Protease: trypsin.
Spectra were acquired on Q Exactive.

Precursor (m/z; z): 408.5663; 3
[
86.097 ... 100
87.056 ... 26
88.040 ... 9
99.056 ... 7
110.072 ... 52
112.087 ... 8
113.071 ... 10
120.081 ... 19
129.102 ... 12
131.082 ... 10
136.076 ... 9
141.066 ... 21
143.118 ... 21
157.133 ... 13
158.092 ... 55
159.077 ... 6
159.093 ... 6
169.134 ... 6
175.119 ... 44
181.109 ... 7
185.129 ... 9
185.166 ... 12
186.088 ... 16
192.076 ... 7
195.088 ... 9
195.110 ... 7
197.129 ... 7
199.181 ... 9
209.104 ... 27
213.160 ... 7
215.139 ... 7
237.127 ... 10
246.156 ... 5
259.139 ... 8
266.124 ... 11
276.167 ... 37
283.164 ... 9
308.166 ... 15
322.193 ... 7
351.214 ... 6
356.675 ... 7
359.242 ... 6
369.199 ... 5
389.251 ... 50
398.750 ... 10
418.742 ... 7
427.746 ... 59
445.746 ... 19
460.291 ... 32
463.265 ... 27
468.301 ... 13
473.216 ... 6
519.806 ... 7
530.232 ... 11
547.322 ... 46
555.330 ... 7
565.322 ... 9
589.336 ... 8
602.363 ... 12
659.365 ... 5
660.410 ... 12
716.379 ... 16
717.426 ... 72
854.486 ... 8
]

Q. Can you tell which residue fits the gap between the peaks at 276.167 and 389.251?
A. A gap of 113.084 fits leucine or isoleucine (L/I), residue mass 113.084.

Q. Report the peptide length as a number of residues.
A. Residues: 12.

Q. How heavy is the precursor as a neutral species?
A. 1222.677 Da. Working: subtract the proton mass 1.00728 from the m/z, then multiply by 3.

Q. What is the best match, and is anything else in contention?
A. NALAHGLSALTR, probability 0.99

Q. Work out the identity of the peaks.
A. imm. L/I (86.097) | y7 (717.426) | y8++ (427.746) | a2 (158.092) | imm. H (110.072) | y3 (389.251) | y5 (547.322) | y1 (175.119) | y2 (276.167) | y4 (460.291) | int. AH (209.104) | y9++ (463.265) | a1 (87.056) | int. SA-H2O (141.066) | b2 (186.088) | int. AL-CO (157.133) | y6 (660.410) | int. AHG (266.124) | int. SA-CO (131.082) | int. HG (195.088) | int. AL (185.129) | y2-NH3 (259.139) | y8 (854.486) | imm. R-NH3 (112.087) | int. AH-CO (181.109) | y11++ (555.330) | y10++ (519.806) | y8-H2O++ (418.742) | y6-NH3++ (322.193) | int. LT-H2O (197.129) | int. LT (215.139) | int. SA (159.077) | b7-H2O (659.365)

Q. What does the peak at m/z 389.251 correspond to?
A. That peak, m/z 389.251, is y3: the last 3 residues (LTR), charge 1+.

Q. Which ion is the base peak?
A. Peak m/z 86.097 -> imm. L/I: the immonium ion of leucine or isoleucine.